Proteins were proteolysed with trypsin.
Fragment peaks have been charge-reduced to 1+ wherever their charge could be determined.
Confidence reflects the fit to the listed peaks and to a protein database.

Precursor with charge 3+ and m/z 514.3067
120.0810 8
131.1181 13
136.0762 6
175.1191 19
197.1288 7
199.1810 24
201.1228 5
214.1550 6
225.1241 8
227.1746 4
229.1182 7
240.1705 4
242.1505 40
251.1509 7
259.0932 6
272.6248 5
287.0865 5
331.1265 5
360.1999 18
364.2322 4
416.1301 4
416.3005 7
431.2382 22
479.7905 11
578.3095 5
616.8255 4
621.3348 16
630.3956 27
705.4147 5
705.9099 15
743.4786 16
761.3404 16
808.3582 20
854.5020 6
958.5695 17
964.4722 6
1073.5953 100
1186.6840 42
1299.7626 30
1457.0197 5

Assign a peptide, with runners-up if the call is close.
1) IQIIDSQIDVLKR (confidence 99%)

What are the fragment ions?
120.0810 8 ?
131.1181 13 ?
136.0762 6 ?
175.1191 19 y1
197.1288 7 ?
199.1810 24 int(II-CO)
201.1228 5 int(ID-CO)
214.1550 6 a2
225.1241 8 b2-NH3
227.1746 4 int(II)
229.1182 7 int(ID)
240.1705 4 ?
242.1505 40 b2
251.1509 7 ?
259.0932 6 ?
272.6248 5 ?
287.0865 5 ?
331.1265 5 int(DSQ)
360.1999 18 ?
364.2322 4 ?
416.1301 4 ?
416.3005 7 y3
431.2382 22 ?
479.7905 11 y8++
578.3095 5 ?
616.8255 4 ?
621.3348 16 ?
630.3956 27 y5
705.4147 5 y12-H2O++
705.9099 15 y12-NH3++
743.4786 16 y6
761.3404 16 ?
808.3582 20 ?
854.5020 6 y7-NH3
958.5695 17 y8
964.4722 6 ?
1073.5953 100 y9
1186.6840 42 y10
1299.7626 30 y11
1457.0197 5 ?

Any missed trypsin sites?
The chain stayed uncut after K12, which makes 1.

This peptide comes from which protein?
Prefoldin subunit 1 (LOC113495979, A0A7E5VR98, Trichoplusia ni), residues 27 to 39.

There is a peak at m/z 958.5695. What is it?
What appears at m/z 958.5695 is y8, namely the last 8 residues (SQIDVLKR), charge 1+.

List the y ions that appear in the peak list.
y1, y3, y5, y6, y8, y9, y10 and y11.